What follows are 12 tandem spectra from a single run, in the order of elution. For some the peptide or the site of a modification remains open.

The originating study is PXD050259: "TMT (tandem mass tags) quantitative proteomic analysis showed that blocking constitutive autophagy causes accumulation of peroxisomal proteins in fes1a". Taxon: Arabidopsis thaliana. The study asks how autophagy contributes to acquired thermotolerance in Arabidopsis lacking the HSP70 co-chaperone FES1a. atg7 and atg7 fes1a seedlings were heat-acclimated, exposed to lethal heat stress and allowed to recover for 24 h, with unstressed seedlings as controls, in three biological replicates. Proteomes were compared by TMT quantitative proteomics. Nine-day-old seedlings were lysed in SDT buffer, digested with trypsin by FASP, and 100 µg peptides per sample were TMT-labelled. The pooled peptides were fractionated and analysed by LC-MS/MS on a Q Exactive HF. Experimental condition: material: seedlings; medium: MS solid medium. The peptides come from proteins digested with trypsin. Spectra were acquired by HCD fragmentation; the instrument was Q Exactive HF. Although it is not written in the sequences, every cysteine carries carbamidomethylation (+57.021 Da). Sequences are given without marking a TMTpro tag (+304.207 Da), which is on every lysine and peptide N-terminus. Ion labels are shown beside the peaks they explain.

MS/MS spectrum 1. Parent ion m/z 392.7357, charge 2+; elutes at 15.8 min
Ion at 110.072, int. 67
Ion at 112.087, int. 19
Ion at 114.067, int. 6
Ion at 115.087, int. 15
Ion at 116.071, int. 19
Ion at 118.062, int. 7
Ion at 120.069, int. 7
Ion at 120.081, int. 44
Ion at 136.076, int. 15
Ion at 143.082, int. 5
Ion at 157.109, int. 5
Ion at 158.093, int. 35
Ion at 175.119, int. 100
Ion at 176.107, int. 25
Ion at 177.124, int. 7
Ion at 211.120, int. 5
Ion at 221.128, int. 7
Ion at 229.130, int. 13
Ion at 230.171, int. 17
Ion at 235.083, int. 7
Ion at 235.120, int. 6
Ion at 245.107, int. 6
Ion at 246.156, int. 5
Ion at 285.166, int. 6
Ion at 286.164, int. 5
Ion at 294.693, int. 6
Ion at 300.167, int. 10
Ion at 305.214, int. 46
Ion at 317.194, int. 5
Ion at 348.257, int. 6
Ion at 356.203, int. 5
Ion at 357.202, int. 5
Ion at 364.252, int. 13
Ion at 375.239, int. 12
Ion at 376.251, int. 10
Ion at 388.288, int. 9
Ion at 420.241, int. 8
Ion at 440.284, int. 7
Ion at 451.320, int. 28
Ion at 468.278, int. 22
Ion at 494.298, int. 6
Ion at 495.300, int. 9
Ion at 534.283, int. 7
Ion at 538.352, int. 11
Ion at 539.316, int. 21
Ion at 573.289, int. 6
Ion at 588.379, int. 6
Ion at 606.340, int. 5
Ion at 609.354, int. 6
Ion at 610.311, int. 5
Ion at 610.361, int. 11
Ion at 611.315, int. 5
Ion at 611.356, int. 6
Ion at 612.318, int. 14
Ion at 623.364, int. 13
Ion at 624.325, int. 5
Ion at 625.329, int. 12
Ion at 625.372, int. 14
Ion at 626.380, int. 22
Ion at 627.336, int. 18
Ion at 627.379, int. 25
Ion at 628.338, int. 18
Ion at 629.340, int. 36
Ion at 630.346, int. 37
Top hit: unidentified

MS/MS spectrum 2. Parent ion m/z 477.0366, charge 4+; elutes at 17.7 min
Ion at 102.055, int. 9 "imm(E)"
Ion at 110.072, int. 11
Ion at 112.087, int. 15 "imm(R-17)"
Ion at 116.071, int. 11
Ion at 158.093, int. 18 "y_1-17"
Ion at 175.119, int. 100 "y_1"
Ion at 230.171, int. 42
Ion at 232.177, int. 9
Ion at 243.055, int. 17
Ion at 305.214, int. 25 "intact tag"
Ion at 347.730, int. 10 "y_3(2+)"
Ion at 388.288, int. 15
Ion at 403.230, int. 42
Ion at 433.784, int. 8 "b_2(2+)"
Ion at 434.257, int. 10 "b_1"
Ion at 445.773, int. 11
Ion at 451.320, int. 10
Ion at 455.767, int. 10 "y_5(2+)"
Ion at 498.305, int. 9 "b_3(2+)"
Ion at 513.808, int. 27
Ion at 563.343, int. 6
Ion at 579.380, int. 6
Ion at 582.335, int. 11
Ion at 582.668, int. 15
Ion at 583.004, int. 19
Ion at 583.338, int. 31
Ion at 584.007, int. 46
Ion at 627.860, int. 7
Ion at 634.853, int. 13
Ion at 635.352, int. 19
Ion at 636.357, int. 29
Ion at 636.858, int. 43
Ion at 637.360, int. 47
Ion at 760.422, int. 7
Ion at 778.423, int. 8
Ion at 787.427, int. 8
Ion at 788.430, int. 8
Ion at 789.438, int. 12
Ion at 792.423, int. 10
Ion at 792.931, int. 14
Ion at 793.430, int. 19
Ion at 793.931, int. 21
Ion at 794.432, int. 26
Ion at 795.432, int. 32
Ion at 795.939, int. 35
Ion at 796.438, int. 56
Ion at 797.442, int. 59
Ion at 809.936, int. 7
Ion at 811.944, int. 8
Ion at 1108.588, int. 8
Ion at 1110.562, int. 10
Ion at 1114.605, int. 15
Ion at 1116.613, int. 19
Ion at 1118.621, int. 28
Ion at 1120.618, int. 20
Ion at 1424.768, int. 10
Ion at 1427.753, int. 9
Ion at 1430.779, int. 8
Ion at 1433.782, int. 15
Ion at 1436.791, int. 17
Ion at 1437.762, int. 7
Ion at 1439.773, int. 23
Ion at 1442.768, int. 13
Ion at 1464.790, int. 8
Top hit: EKESESKR - 70%

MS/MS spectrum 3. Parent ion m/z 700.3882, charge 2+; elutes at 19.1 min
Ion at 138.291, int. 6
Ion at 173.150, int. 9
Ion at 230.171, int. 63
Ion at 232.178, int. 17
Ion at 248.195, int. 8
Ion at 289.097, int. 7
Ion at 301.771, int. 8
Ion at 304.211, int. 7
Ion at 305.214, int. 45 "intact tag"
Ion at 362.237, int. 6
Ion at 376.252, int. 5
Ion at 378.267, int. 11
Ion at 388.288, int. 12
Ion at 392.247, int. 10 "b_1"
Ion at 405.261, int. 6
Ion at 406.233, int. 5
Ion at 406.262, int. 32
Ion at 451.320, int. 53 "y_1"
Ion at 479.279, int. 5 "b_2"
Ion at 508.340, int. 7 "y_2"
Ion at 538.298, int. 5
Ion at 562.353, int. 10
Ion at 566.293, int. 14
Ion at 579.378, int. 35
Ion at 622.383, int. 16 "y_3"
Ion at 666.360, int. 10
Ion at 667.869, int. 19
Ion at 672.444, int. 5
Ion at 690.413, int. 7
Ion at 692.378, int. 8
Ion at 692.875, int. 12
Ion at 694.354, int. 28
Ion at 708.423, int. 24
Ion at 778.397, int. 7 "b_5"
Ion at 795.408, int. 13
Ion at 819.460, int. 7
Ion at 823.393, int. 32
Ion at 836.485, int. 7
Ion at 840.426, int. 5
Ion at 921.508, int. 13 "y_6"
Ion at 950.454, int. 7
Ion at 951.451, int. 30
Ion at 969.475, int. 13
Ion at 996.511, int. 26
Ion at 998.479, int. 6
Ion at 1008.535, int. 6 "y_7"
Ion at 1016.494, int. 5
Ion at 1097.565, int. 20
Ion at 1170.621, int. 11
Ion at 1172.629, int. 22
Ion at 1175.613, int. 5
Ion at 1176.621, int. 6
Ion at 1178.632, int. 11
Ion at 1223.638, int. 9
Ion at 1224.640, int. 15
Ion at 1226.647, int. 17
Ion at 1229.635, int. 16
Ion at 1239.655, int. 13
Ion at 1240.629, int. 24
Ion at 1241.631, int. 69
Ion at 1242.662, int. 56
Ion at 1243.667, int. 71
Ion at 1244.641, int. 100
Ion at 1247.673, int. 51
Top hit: SSPSDNGK - 55%

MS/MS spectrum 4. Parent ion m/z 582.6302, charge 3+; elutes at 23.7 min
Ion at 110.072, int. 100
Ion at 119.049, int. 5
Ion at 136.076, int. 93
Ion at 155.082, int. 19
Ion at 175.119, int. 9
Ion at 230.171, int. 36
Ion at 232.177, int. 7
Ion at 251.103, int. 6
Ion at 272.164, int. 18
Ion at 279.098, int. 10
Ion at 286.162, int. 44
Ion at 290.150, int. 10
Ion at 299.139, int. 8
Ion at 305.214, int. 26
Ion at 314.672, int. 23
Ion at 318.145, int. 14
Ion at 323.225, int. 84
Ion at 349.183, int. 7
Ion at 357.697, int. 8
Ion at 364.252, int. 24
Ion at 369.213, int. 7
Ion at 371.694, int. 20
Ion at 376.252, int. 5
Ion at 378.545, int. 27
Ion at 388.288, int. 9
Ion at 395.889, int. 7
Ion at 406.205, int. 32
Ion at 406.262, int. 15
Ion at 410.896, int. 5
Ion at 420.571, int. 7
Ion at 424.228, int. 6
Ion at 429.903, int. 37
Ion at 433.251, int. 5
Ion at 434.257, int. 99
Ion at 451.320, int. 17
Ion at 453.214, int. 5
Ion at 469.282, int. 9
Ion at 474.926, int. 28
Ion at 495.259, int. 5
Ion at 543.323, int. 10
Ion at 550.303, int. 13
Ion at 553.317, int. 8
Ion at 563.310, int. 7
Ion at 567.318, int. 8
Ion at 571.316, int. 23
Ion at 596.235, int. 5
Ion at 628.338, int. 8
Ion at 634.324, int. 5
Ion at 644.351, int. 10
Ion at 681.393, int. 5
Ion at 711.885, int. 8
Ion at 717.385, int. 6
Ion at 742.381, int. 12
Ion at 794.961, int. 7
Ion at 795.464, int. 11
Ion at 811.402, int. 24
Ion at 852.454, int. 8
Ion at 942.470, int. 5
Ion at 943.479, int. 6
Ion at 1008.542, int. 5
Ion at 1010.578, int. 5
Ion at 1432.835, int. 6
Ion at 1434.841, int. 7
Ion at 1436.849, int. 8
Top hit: unassigned

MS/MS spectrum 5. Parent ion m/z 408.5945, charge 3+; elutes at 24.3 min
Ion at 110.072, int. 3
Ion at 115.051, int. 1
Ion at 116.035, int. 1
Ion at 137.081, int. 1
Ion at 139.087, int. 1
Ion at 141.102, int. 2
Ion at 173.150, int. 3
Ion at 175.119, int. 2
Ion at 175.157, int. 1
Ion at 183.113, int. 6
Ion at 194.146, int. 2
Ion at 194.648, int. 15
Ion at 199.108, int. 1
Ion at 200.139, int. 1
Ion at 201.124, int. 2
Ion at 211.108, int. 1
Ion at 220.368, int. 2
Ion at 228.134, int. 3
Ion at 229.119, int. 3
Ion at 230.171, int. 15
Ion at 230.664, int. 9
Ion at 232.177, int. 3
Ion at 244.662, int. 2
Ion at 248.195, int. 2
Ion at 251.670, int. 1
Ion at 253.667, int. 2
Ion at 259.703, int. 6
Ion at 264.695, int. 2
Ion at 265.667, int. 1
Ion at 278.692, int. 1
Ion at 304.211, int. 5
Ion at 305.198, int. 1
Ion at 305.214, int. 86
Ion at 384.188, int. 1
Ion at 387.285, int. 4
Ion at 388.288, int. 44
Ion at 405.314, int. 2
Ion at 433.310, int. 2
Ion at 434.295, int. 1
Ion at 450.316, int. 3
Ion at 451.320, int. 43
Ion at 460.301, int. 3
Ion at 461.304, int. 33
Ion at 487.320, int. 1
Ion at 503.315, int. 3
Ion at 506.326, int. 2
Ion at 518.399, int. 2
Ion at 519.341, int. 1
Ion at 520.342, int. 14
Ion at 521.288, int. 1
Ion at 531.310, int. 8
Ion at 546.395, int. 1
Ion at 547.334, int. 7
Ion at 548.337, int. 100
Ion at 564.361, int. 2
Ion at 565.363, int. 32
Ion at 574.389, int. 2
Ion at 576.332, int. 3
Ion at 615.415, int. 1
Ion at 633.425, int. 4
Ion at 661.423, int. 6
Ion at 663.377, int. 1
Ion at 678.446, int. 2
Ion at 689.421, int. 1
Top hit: no peptide assigned

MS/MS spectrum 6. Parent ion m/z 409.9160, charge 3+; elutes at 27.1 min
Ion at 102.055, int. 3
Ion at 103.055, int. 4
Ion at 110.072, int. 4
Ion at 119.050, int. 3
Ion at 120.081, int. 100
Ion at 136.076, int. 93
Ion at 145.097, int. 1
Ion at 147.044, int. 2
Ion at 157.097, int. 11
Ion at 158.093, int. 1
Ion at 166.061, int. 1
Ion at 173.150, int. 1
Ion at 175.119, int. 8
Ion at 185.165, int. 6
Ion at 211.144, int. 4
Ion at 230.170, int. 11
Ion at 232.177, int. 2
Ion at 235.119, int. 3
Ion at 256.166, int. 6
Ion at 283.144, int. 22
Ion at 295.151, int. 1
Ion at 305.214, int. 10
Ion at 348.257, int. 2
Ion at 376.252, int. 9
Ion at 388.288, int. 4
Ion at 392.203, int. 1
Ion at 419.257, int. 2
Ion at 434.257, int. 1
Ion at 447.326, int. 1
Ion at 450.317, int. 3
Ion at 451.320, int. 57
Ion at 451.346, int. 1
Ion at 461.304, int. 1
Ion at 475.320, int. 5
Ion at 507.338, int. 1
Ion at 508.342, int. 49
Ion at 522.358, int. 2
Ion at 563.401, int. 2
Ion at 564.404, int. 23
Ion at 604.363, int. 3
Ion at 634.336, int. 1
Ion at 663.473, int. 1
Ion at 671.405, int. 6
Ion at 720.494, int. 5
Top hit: unidentified

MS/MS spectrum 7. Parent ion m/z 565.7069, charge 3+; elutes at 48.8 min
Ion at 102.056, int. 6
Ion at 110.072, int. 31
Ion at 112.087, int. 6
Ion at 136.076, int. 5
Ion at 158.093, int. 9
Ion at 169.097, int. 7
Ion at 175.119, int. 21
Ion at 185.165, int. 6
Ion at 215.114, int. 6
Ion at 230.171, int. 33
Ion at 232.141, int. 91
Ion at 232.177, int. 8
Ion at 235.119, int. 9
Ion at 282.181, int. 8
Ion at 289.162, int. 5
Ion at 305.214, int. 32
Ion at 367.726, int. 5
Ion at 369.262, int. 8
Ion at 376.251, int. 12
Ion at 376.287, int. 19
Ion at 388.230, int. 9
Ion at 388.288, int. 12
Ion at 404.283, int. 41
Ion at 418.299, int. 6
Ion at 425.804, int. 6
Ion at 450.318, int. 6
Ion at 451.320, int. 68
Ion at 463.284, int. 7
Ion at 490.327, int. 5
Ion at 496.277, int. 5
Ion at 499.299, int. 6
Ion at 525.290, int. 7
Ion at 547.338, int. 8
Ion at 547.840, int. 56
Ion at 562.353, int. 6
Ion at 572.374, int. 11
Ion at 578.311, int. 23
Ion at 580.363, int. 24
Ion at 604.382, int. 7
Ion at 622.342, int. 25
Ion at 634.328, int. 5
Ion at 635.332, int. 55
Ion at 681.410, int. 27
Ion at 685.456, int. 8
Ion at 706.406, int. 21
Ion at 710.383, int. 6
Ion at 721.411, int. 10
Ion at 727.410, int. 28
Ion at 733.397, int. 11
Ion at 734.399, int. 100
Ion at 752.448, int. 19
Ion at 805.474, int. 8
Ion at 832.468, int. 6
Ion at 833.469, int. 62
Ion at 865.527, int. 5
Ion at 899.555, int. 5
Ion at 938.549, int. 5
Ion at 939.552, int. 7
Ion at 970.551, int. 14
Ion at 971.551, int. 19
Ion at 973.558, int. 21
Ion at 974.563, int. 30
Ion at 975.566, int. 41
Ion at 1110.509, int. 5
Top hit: not identified

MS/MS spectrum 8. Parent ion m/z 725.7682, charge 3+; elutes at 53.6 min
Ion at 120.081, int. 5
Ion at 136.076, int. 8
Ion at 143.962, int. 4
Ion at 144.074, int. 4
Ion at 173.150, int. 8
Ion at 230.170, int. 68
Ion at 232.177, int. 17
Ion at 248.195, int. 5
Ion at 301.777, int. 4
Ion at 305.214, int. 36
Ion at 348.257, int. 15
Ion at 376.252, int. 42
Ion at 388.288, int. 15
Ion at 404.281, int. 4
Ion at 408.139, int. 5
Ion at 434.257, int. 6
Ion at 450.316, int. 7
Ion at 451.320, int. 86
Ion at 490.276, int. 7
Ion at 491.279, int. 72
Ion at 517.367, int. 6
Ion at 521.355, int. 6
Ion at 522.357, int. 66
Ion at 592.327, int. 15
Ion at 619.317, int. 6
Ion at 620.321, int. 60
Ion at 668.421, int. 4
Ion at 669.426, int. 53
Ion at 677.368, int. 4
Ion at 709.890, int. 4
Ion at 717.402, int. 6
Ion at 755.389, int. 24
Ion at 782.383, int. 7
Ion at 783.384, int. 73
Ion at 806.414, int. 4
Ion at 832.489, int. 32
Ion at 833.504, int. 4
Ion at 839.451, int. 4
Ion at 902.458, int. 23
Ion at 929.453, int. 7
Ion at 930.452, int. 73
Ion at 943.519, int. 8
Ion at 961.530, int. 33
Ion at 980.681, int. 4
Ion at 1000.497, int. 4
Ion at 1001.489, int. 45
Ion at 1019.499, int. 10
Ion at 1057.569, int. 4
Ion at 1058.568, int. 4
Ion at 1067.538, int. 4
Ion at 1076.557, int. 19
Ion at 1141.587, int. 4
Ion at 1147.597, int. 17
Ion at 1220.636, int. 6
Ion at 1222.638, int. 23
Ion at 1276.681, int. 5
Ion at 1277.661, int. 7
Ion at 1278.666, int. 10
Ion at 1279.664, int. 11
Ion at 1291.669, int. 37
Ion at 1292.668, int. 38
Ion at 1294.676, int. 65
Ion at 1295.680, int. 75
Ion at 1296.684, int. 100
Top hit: unidentified
Part of the spectrum fits: ADEYFAK, charge 2, m/z 726.41; its peaks: y_1 451.320, b_2 491.279, y_2 522.357, b_3 620.321, y_3 669.426, b_4 783.384, y_4 832.489, b_5 930.452, y_5 961.530, b_6 1001.489, y_6 1076.557

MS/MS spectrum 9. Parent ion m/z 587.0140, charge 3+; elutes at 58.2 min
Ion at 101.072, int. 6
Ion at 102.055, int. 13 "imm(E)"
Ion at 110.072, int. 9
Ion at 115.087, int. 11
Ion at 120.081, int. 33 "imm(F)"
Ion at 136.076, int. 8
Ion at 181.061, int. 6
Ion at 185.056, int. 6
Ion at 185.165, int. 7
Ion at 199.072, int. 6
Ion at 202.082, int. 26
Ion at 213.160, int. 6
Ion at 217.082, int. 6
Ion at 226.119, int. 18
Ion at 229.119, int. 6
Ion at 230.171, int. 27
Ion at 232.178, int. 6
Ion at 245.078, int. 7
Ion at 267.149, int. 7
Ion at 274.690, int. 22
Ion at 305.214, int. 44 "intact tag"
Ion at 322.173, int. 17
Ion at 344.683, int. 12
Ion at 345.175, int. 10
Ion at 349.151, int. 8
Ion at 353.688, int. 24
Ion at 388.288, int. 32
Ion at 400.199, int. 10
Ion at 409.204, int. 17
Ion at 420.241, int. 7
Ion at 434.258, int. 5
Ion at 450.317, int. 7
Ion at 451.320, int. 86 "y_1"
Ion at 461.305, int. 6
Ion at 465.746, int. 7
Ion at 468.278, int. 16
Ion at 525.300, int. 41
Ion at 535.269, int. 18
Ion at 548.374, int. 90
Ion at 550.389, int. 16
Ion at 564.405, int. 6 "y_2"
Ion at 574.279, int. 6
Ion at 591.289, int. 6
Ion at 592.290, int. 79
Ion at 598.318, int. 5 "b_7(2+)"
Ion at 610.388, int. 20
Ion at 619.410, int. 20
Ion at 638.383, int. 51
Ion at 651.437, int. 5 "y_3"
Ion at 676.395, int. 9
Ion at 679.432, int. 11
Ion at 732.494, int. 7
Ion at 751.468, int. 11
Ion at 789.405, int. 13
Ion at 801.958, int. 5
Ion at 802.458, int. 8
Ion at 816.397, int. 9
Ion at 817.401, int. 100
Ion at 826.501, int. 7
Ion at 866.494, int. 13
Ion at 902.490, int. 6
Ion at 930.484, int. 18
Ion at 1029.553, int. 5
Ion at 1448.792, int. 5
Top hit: REEIEFSIK - 30%
Probably co-isolated: DDGPQIVIAPK, charge 3, m/z 587.69; its peaks: b_2 535.269, y_2 548.374, b_3 592.290, y_3 619.410, y_4 732.494, b_5 817.401, b_6 930.484, b_7 1029.553

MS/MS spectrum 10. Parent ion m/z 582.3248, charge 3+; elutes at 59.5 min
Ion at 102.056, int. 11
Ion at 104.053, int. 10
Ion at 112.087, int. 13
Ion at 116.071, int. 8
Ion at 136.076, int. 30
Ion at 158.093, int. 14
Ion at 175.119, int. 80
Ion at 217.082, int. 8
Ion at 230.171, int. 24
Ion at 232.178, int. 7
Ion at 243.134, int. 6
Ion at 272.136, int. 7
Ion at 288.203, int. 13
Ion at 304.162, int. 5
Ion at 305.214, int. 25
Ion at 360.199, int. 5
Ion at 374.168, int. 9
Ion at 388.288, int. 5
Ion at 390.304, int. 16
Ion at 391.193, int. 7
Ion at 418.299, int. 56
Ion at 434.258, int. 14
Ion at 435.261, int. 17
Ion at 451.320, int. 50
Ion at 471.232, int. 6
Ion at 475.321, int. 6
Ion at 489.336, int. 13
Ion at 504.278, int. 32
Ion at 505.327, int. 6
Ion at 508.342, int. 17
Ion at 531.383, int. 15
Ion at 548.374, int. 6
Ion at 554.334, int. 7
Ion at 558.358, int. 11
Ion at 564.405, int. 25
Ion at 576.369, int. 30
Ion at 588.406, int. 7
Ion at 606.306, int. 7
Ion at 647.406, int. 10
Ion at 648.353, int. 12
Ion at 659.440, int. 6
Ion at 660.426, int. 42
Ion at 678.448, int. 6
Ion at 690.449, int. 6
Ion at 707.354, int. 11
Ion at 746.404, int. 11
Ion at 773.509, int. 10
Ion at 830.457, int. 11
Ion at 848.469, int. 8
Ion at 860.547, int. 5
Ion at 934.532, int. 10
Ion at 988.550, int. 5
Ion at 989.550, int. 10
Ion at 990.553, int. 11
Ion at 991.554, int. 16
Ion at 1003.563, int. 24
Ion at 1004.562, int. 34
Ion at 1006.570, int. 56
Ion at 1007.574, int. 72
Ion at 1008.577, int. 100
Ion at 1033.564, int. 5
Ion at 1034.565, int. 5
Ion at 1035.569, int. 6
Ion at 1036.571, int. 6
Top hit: unknown

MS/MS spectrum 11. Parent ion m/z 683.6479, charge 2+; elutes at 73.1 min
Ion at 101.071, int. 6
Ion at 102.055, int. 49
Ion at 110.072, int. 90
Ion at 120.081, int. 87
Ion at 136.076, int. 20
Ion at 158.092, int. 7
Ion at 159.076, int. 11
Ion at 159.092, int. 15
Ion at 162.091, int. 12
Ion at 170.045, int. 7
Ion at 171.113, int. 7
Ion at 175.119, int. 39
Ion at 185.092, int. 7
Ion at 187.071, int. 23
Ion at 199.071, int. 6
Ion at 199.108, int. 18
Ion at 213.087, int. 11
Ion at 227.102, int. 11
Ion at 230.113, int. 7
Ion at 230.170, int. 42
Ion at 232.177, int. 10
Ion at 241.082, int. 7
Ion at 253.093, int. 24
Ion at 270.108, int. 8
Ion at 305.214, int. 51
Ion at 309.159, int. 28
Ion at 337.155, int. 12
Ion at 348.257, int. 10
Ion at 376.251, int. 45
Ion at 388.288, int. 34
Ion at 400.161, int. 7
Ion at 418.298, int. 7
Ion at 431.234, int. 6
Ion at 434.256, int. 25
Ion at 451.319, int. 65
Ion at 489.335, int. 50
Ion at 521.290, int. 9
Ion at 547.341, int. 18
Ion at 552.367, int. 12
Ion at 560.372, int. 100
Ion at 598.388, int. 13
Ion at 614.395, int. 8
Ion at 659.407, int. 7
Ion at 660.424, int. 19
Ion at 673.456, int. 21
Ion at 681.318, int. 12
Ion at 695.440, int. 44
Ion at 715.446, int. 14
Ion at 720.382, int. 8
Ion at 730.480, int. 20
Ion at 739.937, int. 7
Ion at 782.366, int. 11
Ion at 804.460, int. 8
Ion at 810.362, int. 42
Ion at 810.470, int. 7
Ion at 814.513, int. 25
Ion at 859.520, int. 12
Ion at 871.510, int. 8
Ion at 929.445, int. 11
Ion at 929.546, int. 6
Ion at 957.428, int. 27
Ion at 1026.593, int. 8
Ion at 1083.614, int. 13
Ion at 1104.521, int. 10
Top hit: unknown

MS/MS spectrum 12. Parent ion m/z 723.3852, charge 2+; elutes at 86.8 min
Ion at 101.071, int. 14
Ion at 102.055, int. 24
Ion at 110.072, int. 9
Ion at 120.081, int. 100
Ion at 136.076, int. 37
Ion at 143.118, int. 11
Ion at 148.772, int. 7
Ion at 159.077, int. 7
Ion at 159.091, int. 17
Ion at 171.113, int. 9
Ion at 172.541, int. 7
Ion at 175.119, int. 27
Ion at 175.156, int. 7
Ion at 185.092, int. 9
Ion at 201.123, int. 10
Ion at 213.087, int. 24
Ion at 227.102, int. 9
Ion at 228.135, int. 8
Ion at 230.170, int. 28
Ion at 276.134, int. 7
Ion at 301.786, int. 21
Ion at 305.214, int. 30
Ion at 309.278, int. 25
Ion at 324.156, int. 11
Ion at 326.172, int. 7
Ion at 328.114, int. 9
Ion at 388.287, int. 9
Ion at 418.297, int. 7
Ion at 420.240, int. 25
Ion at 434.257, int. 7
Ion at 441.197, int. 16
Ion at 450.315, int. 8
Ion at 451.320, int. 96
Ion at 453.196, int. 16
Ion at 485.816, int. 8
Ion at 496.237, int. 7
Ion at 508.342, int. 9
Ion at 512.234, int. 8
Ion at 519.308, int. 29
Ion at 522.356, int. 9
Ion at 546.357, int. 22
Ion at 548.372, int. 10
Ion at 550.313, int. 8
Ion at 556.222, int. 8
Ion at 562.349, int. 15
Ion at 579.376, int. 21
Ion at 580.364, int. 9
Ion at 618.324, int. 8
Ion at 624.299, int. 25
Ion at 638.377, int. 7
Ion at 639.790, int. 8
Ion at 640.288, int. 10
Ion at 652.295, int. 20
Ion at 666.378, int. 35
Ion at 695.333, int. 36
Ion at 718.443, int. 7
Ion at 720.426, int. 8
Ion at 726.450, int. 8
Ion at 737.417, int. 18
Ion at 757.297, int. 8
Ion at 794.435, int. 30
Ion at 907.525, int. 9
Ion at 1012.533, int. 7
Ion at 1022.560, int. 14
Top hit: no peptide assigned